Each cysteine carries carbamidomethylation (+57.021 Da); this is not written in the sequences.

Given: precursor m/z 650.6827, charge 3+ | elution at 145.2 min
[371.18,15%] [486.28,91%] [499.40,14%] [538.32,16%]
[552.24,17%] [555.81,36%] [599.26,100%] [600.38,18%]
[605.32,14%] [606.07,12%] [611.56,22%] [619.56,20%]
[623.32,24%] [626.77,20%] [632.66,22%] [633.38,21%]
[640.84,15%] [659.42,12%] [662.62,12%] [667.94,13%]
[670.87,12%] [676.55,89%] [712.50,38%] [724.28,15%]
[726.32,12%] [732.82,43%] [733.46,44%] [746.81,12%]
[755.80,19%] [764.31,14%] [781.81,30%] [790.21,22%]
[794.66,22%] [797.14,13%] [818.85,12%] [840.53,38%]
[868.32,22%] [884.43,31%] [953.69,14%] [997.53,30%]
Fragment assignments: y3 +EGR[+10.0083] = 371.18; y4 +D = 486.28; y5 +L = 599.26; y6 +I = 712.50; y7 +Q = 840.53; y8 +L = 953.69; b8 = 884.43; b9 +L = 997.53; b9(2+) = 499.40; b10(2+) +L = 555.81; b12(2+) +QI = 676.55; b13(2+) +L = 732.82; y5 M+1 = 600.38
Top hit: AHTDVFNVLLQILDEGR[+10.0083]
Conf.: 99%
Modifications: a heavy SILAC label on R17 | Elemental formula: C80[13C]6H138N20[15N]4O27 | Monoisotopic mass: 1949.0246 Da | Precursor mass error: +0.9 ppm | Explained intensity: 53% | Cleavages seen: 7 of 16 | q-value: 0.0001 | Taxon: Staphylococcus aureus | Residues whose order the peaks leave open: A1-V8, E15-R17

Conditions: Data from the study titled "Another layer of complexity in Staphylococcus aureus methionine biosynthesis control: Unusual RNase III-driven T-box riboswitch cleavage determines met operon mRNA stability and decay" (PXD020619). The sample is from Staphylococcus aureus subsp. aureus str. Newman. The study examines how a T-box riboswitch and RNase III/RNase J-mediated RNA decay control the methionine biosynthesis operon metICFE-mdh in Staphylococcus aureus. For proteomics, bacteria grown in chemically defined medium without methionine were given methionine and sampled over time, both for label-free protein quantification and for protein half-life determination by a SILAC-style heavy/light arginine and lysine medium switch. Enzymatic digestion was performed using trypsin. Ion dissociation was performed by CID. Fragments were measured at unit resolution, so match them within 0.5 m/z.